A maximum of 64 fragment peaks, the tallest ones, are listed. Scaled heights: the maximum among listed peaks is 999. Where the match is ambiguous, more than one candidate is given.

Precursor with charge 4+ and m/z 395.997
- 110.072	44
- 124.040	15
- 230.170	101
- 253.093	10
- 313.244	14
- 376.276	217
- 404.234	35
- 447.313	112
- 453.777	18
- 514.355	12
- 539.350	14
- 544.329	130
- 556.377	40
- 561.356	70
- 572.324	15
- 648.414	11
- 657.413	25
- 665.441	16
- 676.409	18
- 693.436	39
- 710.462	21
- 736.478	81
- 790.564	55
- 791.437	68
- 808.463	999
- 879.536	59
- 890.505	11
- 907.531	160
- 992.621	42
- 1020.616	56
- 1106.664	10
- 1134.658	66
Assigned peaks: 110.072 = immonium H | 230.170 = cleaved tag | 253.093 = internal-HD | 376.276 = y1 | 447.313 = y2 | 539.350 = b3-NH3 | 544.329 = y3-NH3 | 556.377 = b3 | 561.356 = y3 | 657.413 = y4-NH3 | 665.441 = a4 | 676.409 = b4-NH3 | 693.436 = b4 | 791.437 = b5-NH3 | 808.463 = b5 | 879.536 = a6 | 890.505 = b6-NH3 | 907.531 = b6 | 992.621 = a7 | 1020.616 = b7 | 1106.664 = a8 | 1134.658 = b8
Top candidate: [TMT6plex]-GIRHDVLNAK[TMT6plex]
Confidence: very strong
Could also be: none in contention
Molecular formula: C64[13C]8H123N19[15N]2O18 | Calculated mass: 1579.9564 Da | Protein match: Protein translocase subunit SecA 1 (secA1, Q99VM2) | Observed mass: 1579.959 Da | Residues whose order the peaks leave open: G1-R3

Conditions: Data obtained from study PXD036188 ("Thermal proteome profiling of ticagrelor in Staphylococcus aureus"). The sample originates from Staphylococcus aureus. Proteolytic enzyme: trypsin. Measured on Q Exactive.